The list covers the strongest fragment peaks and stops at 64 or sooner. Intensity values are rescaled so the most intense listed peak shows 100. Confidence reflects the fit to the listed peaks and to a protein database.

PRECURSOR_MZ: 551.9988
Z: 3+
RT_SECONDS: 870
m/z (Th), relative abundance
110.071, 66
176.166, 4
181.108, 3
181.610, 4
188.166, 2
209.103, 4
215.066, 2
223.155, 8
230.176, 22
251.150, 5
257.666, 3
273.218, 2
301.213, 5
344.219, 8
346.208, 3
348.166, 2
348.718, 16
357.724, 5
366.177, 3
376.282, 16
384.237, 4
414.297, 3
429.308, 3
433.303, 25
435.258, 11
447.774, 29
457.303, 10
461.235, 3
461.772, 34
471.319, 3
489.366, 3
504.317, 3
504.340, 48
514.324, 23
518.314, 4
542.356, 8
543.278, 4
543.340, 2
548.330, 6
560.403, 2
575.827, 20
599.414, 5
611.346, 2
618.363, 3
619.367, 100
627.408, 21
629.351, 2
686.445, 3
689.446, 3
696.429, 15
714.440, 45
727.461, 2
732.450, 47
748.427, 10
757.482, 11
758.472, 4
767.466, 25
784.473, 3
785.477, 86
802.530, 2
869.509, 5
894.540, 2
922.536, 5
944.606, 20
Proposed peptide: [+229.1629]-NIGISAHIDAGK[+229.1629]
ID confidence: near certain, 99%
Alternatives: -
Modifications: a TMT 6/10/11-plex tag on the N-terminus and a TMT 6/10/11-plex tag on K12; Precursor error: +7.9 ppm; Explained intensity: 79%; Cleavages seen: 11 of 11; Protein match: Elongation factor G (fusA, P0A6N0); Protein positions: 12-23; Observed mass: 1652.975 Da; Residues the ladder does not order: none
Fragment matches: {"376.282": "y1", "433.303": "y2", "504.340": "y3", "619.367": "y4", "732.450": "y5", "869.509": "y6", "435.258": "y6^2+", "344.219": "b1", "457.303": "b2", "514.324": "b3", "627.408": "b4", "714.440": "b5", "785.477": "b6", "922.536": "b7", "461.772": "b7^2+", "518.314": "b8^2+", "575.827": "b9^2+", "611.346": "b10^2+", "357.724": "y5-18^2+", "696.429": "b5-18", "767.466": "b6-18", "429.308": "a2", "599.414": "a4", "686.445": "a5", "757.482": "a6", "894.540": "a7", "181.108": "internal AH-28", "209.103": "internal AH", "223.155": "internal HI-28", "251.150": "internal HI", "366.177": "internal HID", "110.071": "imm. H"}

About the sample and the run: Species sampled: Escherichia coli. Conditions of this sample: strain: DH5-alpha; material: cell lysate digest; medium: LB broth. Digestion protease: trypsin. Fragmentation by HCD; spectra measured on Orbitrap Fusion.